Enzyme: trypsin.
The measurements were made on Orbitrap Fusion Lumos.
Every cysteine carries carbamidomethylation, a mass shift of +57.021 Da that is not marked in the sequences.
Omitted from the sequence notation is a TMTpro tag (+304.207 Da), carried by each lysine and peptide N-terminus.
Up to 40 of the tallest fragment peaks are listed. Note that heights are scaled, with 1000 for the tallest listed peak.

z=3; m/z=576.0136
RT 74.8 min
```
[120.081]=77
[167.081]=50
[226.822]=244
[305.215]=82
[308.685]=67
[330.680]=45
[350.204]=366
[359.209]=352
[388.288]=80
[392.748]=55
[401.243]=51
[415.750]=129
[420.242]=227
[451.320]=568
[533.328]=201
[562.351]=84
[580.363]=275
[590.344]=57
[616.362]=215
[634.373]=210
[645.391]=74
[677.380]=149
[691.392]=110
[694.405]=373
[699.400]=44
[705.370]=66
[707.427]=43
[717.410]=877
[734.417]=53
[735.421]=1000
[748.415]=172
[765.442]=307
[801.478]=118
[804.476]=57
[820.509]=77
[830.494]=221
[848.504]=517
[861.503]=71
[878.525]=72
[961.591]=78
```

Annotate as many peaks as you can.
y(1) (451.320); y(2) (580.363); y(3) (694.405); y(4) (765.442); y(5) (878.525); b(1) (420.242); b(2) (533.328); b(3) (634.373); b(4) (735.421); b(5) (848.504); b(6) (961.591); y(2)-H2O (562.351); y(3)-NH3 (677.380); y(4)-NH3 (748.415); y(5)-NH3 (861.503); y(9)-NH3(2+) (645.391); b(3)-H2O (616.362); b(4)-H2O (717.410); b(5)-H2O (830.494); a(4) (707.427); a(5) (820.509); whole tag (305.215)

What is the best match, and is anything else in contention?
DITTILANEK (prob. 99%)

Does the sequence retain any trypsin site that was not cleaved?
Zero.

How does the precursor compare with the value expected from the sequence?
Compared with the calculated m/z (576.0129), the error amounts to +1.2 ppm.

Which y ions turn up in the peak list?
y1, y2, y3, y4 and y5.

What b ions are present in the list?
b1, b2, b3, b4, b5 and b6.